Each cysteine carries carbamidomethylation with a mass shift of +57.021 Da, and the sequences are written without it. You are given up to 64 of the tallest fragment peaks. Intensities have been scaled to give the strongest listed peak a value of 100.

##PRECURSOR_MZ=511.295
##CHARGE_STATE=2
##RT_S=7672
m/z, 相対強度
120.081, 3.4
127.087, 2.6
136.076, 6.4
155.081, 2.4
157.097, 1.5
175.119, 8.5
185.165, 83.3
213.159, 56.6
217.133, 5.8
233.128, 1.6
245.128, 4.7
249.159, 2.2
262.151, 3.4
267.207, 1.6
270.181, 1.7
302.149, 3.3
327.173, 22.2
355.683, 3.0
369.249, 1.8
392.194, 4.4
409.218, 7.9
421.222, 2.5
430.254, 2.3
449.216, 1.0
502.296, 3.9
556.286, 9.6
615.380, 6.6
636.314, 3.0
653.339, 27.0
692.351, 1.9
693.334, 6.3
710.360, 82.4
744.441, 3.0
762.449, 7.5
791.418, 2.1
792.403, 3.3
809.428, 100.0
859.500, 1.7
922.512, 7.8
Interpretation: VLVGPFFSR - 0.99
Monoisotopic mass: 1020.5757 Da
Share of listed intensity explained: 92%
Bond coverage: 8 of 8
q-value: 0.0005
Measured neutral mass: 1020.575 Da
Residues the ladder does not order: none
Assigned peaks: {"F immonium": 120.081, "internal GP-CO": 127.087, "internal GP": 155.081, "internal VG": 157.097, "y1": 175.119, "a2": 185.165, "b2": 213.159, "internal PF-CO": 217.133, "internal PF": 245.128, "y2": 262.151, "internal LVG": 270.181, "internal GPF": 302.149, "y5++": 327.173, "y6++": 355.683, "b4": 369.249, "y3-NH3": 392.194, "y3": 409.218, "internal GPFF": 449.216, "y4": 556.286, "y5-NH3": 636.314, "y5": 653.339, "y6-H2O": 692.351, "y6-NH3": 693.334, "y6": 710.360, "y7-H2O": 791.418, "y7-NH3": 792.403, "y7": 809.428, "y8": 922.512}

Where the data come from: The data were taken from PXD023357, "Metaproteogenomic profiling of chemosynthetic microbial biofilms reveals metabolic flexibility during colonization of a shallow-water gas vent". Conditions of this sample: organism: microbial mat metagenome (Epsilon- and Gammaproteobacteria); material: filamentous microbial biofilm; setting: shallow-water marine gas vent, about 3 m depth; extract: total protein, Laemmli buffer and urea, in-gel trypsin digest; method: label-free nanoLC-MS/MS, C18, Q Exactive HF, data-dependent acquisition. Enzyme used for proteolysis: trypsin.